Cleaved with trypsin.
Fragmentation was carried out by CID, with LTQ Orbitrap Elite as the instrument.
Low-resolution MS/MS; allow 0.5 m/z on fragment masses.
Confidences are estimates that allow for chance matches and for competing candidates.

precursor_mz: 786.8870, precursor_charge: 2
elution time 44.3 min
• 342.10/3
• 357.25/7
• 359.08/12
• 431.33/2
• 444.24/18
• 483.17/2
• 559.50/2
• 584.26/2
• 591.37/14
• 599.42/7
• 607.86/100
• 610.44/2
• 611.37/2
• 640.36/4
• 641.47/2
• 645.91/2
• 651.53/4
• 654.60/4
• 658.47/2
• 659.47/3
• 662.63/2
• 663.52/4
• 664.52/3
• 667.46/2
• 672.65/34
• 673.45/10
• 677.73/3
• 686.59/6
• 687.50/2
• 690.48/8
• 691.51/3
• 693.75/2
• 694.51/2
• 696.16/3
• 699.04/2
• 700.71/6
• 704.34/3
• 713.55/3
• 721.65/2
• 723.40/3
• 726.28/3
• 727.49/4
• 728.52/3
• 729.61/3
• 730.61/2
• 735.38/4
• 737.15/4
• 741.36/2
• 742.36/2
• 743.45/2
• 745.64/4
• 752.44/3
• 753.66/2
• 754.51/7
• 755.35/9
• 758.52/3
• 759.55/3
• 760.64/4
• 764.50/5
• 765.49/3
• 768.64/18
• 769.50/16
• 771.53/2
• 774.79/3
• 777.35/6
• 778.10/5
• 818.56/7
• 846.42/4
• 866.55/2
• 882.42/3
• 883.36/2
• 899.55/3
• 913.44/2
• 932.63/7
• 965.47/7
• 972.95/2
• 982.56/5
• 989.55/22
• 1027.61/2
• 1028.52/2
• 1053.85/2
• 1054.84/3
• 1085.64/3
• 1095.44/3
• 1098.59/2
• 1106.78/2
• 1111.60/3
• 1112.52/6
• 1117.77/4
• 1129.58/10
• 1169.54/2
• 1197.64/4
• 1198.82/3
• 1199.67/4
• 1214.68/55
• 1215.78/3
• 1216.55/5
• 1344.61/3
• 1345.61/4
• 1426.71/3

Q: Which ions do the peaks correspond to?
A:
* 357.25 = y3
* 444.24 = y4
* 591.37 = y5
* 690.48 = y6
* 818.56 = y7
* 932.63 = y8
* 989.55 = y9
* 1214.68 = y11
* 607.86 = y11^2
* 672.65 = y12^2
* 359.08 = b3
* 584.26 = b5
* 755.35 = b7
* 982.56 = b9
* 1129.58 = b10
* 1216.55 = b11
* 1426.71 = b13
* 1197.64 = y11-NH3
* 342.10 = b3-NH3
* 965.47 = b9-NH3
* 1112.52 = b10-NH3
* 691.51 = y6 isotope
* 1198.82 = y11-NH3 isotope
* 1215.78 = y11 isotope

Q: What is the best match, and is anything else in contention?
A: NDEPQGNQVFSPLK, almost certain

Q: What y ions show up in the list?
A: y3, y4, y5, y6, y7, y8, y9, y11 and y12.

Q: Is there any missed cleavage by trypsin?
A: None present.

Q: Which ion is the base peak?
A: It is y11^2 at m/z 607.86: the last 11 residues (PQGNQVFSPLK), charge 2+.